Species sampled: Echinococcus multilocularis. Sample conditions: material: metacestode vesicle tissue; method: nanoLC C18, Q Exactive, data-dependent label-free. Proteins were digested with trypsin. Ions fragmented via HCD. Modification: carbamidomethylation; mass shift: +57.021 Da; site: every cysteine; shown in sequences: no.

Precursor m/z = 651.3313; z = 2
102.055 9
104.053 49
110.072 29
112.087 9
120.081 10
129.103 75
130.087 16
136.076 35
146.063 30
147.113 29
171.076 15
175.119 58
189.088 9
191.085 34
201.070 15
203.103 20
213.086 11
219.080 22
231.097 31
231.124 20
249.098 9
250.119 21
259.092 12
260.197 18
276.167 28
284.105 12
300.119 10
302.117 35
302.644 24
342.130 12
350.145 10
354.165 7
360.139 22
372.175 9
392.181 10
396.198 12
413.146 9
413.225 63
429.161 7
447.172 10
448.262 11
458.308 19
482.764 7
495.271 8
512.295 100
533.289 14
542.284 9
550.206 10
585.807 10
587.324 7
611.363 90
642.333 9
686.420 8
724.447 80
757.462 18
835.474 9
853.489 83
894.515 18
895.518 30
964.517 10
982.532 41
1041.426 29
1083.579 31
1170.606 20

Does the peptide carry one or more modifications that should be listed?
No modification to report.

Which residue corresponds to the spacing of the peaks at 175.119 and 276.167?
The distance between the peaks is 101.048, which fits the residue mass of threonine (T), 101.048.

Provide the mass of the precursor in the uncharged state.
With 1.00728 as the proton mass, (m/z − 1.00728) × 2 = 1300.648 Da.

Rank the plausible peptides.
MSTEELVVHTR
Conf.: 99%

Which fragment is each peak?
175.119 (y1), 276.167 (y2), 413.225 (y3), 512.295 (y4), 611.363 (y5), 724.447 (y6), 853.489 (y7), 982.532 (y8), 1083.579 (y9), 1170.606 (y10), 585.807 (y10^2), 219.080 (b2), 396.198 (y3-NH3), 495.271 (y4-NH3), 835.474 (y7-H2O), 964.517 (y8-H2O), 482.764 (y8-H2O^2), 533.289 (y9-H2O^2), 201.070 (b2-H2O), 302.117 (b3-H2O), 191.085 (a2), 171.076 (int(ST-H2O)), 189.088 (int(ST)), 203.103 (int(TE-CO)), 213.086 (int(TE-H2O)), 231.097 (int(TE)), 259.092 (int(EE)), 342.130 (int(TEE-H2O)), 354.165 (int(EEL-H2O)), 360.139 (int(TEE)), 372.175 (int(EEL)), 447.172 (int(STEE)), 102.055 (imm. E), 104.053 (imm. M), 110.072 (imm. H), 112.087 (imm. R-NH3)
Probably co-isolated: NYKHAIDGLIR/2 at m/z 650.36, with 458.308 (y4), 686.420 (y6), 757.462 (y7), 894.515 (y8)